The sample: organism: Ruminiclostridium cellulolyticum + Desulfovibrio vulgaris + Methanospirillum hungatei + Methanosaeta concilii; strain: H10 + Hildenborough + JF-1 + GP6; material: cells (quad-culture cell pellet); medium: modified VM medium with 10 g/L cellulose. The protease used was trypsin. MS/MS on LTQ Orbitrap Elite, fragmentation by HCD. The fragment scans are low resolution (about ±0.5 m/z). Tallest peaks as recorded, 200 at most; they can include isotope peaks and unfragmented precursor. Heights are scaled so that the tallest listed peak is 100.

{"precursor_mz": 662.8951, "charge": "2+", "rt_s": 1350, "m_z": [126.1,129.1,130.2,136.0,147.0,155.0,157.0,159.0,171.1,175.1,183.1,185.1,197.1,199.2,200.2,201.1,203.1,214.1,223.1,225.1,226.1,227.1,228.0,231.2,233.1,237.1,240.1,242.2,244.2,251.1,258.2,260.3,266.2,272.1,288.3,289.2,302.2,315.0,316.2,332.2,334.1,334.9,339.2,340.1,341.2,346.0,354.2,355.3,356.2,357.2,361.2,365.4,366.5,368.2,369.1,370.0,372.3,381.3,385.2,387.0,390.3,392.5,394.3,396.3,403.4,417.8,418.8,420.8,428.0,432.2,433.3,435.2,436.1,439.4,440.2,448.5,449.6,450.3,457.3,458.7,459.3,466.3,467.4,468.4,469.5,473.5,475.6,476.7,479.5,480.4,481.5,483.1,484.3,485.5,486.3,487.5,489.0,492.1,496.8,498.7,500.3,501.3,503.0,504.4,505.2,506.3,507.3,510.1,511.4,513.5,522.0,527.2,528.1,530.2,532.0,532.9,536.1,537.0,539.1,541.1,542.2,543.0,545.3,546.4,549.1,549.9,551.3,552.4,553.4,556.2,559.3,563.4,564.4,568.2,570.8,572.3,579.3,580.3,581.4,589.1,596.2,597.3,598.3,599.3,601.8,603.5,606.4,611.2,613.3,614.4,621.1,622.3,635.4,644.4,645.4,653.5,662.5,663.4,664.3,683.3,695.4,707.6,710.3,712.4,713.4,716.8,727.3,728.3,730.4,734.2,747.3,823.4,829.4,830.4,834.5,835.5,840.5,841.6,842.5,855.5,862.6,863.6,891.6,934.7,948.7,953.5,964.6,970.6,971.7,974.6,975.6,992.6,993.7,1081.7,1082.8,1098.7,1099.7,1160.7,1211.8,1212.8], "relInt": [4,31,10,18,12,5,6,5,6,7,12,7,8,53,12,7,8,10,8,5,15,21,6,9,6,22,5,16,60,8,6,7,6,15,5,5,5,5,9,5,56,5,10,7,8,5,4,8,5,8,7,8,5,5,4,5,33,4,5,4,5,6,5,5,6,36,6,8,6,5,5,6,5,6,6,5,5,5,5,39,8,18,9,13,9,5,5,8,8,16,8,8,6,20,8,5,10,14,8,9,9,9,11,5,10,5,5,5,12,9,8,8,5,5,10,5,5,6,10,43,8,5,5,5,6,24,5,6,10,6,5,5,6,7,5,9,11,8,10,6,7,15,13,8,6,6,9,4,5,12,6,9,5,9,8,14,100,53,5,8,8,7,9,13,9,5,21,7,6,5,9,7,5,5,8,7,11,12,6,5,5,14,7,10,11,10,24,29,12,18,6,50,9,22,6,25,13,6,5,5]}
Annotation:
147.0	y1
244.2	y2
372.3	y3
485.5	y4
712.4	y6
841.6	y7
970.6	y8
1098.7	y9
549.9	y9^2
1211.8	y10
227.1	b2
355.3	b3
484.3	b4
613.3	b5
727.3	b6
840.5	b7
953.5	b8
1081.7	b9
129.1	y1-18
226.1	y2-18
354.2	y3-18
468.4	y4-17
466.3	b4-18
710.3	b6-17
1160.7	b10-18
199.2	a2
728.3	b6+i
842.5	y7+i
971.7	y8+i
1082.8	b9+i
1099.7	y9+i
Putative IDs:
* ILQEENIIKPK (99%)
PTMs: none | Molecular formula: C60H105N15O18 | Monoisotopic mass: 1323.7762 Da | Intensity explained: 25% | Bonds covered: 10 of 10 | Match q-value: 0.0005 | Neutral mass: 1323.776 Da | Residues whose order the peaks leave open: none